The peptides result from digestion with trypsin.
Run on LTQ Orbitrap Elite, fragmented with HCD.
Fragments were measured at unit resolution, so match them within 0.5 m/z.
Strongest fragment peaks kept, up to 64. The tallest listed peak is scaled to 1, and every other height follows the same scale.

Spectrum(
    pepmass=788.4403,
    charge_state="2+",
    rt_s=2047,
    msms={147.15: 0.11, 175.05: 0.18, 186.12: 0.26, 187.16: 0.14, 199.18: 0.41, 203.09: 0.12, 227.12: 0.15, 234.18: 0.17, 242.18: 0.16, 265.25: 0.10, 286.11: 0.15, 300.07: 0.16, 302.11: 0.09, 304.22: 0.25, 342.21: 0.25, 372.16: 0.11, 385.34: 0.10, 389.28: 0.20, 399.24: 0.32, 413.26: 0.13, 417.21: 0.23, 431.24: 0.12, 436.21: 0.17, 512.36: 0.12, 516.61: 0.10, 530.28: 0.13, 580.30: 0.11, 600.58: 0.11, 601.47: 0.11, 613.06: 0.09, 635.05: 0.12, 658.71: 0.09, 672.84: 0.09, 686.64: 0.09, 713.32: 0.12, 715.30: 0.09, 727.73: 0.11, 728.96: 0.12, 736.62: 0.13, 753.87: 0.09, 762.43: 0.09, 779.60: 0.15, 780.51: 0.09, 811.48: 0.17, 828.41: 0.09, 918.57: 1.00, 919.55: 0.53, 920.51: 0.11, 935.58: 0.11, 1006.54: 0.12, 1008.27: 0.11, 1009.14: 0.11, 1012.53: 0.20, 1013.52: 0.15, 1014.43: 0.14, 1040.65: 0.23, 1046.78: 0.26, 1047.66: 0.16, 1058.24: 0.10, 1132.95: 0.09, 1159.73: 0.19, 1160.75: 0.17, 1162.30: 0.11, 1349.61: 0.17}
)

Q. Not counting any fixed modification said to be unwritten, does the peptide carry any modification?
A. No modification to report.

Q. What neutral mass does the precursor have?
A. The neutral mass is 1574.866 Da, from (m/z − 1.00728) × 2.

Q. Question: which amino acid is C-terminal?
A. Arginine (R).

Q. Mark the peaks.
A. y7 (918.57) | y7 isotope (919.55) | b4-H2O (399.24) | y2 or b3 (304.22) | b4 or y3 (417.21) | a4 (389.28) | y9 or b10 (1159.73) | a2 or y1 (175.05) | b3-H2O (286.11) | precursor-H2O++ (779.60) | b5 or y4 (530.28) | b2 (203.09) | b5-H2O or y4-H2O (512.36)

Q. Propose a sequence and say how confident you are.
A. {"SDTILKPQYIIER": "very strong, 99%"}

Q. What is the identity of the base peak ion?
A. At m/z 918.57: y7, corresponding to the last 7 residues (PQYIIER), charge 1+.

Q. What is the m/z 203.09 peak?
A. m/z 203.09 is due to b2, that is, the first 2 residues (SD), charge 1+.

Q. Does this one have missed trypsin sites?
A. It has none.

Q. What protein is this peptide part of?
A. Acetolactate synthase (Ccel_0303, B8I5B0, Ruminiclostridium cellulolyticum), residues 360 to 372.